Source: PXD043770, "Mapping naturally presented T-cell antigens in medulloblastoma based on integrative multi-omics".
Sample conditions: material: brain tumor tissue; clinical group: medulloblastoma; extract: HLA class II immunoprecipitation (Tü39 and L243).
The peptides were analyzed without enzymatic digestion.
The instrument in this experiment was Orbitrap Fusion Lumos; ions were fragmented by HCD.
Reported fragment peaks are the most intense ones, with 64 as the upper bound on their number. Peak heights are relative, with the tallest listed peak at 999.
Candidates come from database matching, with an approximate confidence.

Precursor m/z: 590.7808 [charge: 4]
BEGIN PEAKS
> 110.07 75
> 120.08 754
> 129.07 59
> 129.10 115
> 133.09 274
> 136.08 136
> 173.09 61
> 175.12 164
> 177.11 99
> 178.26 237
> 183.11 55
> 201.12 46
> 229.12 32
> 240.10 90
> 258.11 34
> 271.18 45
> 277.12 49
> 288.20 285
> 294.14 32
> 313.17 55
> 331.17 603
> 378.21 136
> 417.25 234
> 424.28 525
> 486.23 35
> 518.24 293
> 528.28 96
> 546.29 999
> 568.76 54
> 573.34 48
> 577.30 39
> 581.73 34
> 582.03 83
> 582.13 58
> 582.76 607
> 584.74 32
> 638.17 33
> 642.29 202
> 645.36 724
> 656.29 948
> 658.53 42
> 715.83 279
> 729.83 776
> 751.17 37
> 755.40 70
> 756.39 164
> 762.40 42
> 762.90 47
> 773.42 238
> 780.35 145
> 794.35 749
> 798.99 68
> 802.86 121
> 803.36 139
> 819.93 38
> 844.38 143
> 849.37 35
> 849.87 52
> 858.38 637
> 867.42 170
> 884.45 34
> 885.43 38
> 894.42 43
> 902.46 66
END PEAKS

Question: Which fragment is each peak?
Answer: 120.08 (imm F), 175.12 (y1), 201.12 (int(VE-CO)), 229.12 (int(VE)), 240.10 (int(EQ-H2O)), 258.11 (int(EQ)), 271.18 (y2-NH3), 277.12 (int(EF)), 288.20 (y2), 378.21 (y6-H2O++), 417.25 (y3), 486.23 (b4), 518.24 (b8++), 528.28 (y4-H2O), 546.29 (y4), 582.76 (b9++), 645.36 (y5), 656.29 (b10++), 729.83 (b11++), 755.40 (y6-H2O), 756.39 (y6-NH3), 773.42 (y6), 794.35 (b12++), 849.37 (b13-H2O++), 849.87 (b13-NH3++), 858.38 (b13++), 884.45 (y7-H2O), 885.43 (y7-NH3), 902.46 (y7)

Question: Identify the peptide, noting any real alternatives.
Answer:
  VDRDRFMDEFFEQVEEIR [0.99]